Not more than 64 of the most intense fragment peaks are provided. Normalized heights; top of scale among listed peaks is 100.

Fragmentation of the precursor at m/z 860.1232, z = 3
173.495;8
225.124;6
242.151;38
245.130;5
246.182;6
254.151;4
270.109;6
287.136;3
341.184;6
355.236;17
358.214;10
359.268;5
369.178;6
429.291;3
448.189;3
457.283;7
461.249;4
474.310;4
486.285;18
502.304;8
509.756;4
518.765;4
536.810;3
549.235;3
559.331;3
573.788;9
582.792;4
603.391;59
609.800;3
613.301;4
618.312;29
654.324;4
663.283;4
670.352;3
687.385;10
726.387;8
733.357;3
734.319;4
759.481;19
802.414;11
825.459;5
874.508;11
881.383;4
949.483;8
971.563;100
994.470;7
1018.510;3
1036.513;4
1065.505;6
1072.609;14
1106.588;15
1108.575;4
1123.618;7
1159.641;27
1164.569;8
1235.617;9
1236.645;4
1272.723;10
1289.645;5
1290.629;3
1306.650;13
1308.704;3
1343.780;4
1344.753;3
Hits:
  LQLFGQDFSQAALSTPDGVPFIVK, 0.99
Formula: C120H184N28O35 | Monoisotopic mass: 2577.3479 Da | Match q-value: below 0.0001 | Protein match: Rho GTPase-activating protein 45 (Arhgap45, Q3TBD2) | Location: 753-776 | Observed mass: 2577.348 Da | Order not shown by the fragments: L1-Q2, G18-V19, P20-F21, V23-K24
Fragment annotation:
225.124: b2-NH3
242.151: b2
245.130: PF internal
246.182: y2
254.151: GVP internal
270.109: PDG internal
287.136: SQA internal
355.236: b3
358.214: PFI internal
359.268: y3
369.178: PDGV internal
448.189: FGQD internal
457.283: VPFI internal
474.310: a4
486.285: y9 2+
502.304: b4
536.810: y10 2+
559.331: b5
603.391: y5
613.301: PDGVPF internal
670.352: b6-NH3
687.385: b6
759.481: y7
802.414: b7
874.508: y8
949.483: b8
971.563: y9
1018.510: b9-H2O
1036.513: b9
1072.609: y10
1159.641: y11
1164.569: b10
1235.617: b11
1272.723: y12
1306.650: b12

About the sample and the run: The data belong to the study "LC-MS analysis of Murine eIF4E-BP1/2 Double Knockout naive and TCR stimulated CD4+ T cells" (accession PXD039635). The specimen is from Mus musculus. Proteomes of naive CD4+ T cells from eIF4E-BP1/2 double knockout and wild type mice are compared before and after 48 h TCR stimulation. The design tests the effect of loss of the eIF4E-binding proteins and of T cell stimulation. Sample details: material: CD4+ T cells. Enzymatic digestion was performed using trypsin. Measurements were performed with Orbitrap Fusion as the instrument.